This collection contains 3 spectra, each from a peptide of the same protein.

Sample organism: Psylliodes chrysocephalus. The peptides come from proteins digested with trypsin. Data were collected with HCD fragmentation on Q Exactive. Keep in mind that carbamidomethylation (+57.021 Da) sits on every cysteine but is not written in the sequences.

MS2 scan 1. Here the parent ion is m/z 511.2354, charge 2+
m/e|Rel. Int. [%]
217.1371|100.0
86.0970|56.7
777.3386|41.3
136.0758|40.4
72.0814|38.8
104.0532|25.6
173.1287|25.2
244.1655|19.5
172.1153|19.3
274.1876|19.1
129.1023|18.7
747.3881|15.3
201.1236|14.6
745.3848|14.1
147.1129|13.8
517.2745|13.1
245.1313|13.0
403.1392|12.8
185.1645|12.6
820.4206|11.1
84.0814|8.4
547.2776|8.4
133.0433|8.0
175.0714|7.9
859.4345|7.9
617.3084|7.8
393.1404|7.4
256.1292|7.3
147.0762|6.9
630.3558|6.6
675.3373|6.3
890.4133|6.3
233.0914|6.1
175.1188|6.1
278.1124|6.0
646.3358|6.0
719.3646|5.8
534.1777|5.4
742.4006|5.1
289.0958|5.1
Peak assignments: 147.1129 [y1 +K] | 244.1655 [y2 +P] | 617.3084 [y5 +QNM] | 777.3386 [y6 +C] | 245.1313 [b2 +MI] | 129.1023 [y1-H2O] | 217.1371 [a2] | 289.0958 [int. CQ] | 403.1392 [int. CQN] | 534.1777 [int. CQNM] | 84.0814 [imm. K-NH3] | 86.0970 [imm. L/I] | 104.0532 [imm. M] | 133.0433 [imm. C(cam)]
Suggested sequence: MICQNMPK
Conf.: 0.99

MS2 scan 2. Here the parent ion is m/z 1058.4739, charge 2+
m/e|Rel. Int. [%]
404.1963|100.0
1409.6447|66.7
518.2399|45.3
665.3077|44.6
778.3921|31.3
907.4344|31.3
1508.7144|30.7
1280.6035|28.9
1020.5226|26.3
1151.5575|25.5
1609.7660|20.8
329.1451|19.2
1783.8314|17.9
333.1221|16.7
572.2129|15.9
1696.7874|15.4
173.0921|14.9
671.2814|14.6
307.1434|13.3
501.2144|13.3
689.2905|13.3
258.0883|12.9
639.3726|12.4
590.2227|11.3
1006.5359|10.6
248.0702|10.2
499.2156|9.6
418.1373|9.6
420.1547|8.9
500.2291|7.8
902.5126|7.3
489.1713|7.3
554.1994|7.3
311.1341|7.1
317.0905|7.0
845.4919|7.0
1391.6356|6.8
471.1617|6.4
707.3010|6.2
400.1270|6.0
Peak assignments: 307.1434 [y2 +CK] | 404.1963 [y3 +P] | 518.2399 [y4 +N] | 665.3077 [y5 +F] | 778.3921 [y6 +I] | 907.4344 [y7 +E] | 1020.5226 [y8 +L] | 1151.5575 [y9 +M] | 1280.6035 [y10 +E] | 1409.6447 [y11 +E] | 1508.7144 [y12 +V] | 1609.7660 [y13 +T] | 1696.7874 [y14 +S] | 1783.8314 [y15 +S] | 173.0921 [b2 +TA] | 333.1221 [b3 +C] | 420.1547 [b4 +S] | 707.3010 [b7 +STV] | 500.2291 [y4-H2O] | 501.2144 [y4-NH3] | 1391.6356 [y11-H2O] | 489.1713 [b5-H2O] | 590.2227 [b6-H2O] | 689.2905 [b7-H2O] | 248.0702 [int. CS] | 258.0883 [int. PC]
Suggested sequence: TACSSTVEEMLEIFNPCK
Conf.: 0.99

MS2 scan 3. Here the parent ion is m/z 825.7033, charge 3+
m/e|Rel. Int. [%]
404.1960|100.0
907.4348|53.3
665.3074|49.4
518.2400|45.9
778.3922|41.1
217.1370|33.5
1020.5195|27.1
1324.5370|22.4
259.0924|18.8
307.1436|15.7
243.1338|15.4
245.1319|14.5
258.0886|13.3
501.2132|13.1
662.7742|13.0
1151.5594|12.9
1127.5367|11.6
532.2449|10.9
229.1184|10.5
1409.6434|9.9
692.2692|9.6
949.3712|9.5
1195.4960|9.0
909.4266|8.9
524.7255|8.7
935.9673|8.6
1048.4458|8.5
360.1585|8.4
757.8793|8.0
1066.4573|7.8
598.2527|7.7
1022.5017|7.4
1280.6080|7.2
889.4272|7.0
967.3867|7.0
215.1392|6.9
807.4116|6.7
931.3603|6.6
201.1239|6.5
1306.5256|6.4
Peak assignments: 307.1436 [y2 +CK] | 404.1960 [y3 +P] | 518.2400 [y4 +N] | 665.3074 [y5 +F] | 778.3922 [y6 +I] | 907.4348 [y7 +E] | 1020.5195 [y8 +L] | 1151.5594 [y9 +M] | 1280.6080 [y10 +E] | 1409.6434 [y11 +E] | 245.1319 [b2 +MI] | 360.1585 [b3 +D] | 532.2449 [b5 +TA] | 692.2692 [b6 +C] | 967.3867 [b9 +SST] | 1066.4573 [b10 +V] | 1195.4960 [b11 +E] | 1324.5370 [b12 +E] | 501.2132 [y4-NH3] | 889.4272 [y7-H2O] | 949.3712 [b9-H2O] | 1048.4458 [b10-H2O] | 1306.5256 [b12-H2O] | 217.1370 [a2] | 201.1239 [int. TV] | 215.1392 [int. LE-CO] | 229.1184 [int. ID] | 243.1338 [int. LE] | 258.0886 [int. PC] | 259.0924 [int. EE]
Suggested sequence: MIDTACSSTVEEMLEIFNPCK
Conf.: 0.99

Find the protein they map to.
Uncharacterized protein (PSYICH_LOCUS2493, A0A9P0CHA6).

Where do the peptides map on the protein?
MIDTACSSTVEEMLEIFNPCK (130-150), TACSSTVEEMLEIFNPCK (133-150), MICQNMPK (181-188).

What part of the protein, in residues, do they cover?
Of 227 residues, they cover 29 (13%).